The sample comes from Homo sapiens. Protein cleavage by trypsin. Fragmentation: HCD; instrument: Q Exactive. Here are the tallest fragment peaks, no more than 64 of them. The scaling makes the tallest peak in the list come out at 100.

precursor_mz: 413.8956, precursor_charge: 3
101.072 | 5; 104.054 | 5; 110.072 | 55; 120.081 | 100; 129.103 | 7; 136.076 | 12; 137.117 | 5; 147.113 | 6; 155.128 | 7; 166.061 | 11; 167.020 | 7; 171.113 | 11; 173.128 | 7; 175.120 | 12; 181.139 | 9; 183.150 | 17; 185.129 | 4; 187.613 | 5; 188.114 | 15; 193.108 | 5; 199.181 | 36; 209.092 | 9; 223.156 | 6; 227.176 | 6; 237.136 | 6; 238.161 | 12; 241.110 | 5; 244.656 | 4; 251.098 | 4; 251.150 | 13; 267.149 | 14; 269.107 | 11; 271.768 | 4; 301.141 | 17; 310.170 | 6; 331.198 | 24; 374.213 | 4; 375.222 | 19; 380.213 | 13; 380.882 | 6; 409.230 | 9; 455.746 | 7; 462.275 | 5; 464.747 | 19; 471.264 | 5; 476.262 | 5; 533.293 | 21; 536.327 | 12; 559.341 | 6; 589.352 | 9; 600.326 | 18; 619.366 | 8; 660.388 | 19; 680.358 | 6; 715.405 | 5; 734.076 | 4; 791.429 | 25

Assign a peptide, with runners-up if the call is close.
TPLHMTALHGR[+6.0201] (near certain, 99%)

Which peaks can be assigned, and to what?
imm. M = 104.054, imm. H = 110.072, a2 = 171.113, y1 = 181.139, y3++ = 188.114, y2 = 238.161, y4++ = 244.656, y8+++ = 310.170, y3 = 375.222, y10+++ = 380.213, y8-H2O++ = 455.746, y8++ = 464.747, y5 = 559.341, y6 = 660.388, y7 = 791.429